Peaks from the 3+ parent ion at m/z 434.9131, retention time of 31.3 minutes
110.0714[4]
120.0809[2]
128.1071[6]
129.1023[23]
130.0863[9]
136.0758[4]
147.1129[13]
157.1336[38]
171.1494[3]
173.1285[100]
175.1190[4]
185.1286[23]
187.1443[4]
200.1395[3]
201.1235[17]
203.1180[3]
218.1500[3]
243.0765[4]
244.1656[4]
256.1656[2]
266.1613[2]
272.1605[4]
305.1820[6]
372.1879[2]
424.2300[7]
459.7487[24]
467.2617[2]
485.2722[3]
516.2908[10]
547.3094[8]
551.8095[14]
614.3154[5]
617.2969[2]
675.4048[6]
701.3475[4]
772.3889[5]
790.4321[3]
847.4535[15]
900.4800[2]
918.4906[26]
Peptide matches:
- SIALAGDKLESAK (prob. 99%)
Elemental formula: C56H99N15O20
Monoisotopic mass: 1301.7191 Da
Error: -1.2 ppm
Intensity explained: 86%
Bond coverage: 10 of 12
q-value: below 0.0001
Observed mass: 1301.717 Da
Marked peaks:
129.1023,y1-H2O
130.0863,y1-NH3
147.1129,y1
157.1336,int(IA-CO)
173.1285,a2
185.1286,int(IA)
200.1395,y2-H2O
201.1235,b2
218.1500,y2
244.1656,a3
256.1656,int(ALA)
272.1605,b3
305.1820,y3
372.1879,int(AGDK)
424.2300,y8++
459.7487,y9++
516.2908,y10++
547.3094,y5
551.8095,y11++
675.4048,y6
790.4321,y7
847.4535,y8
900.4800,y9-H2O
918.4906,y9

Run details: The study covers Sulfurospirillum multivorans and Sulfurospirillum cavolei NBRC 109482. The sample: material: cells; extract: crude extract, short SDS gel cleanup. The protein sample was treated with trypsin for digestion. Instrument: Orbitrap Fusion; fragmentation: HCD.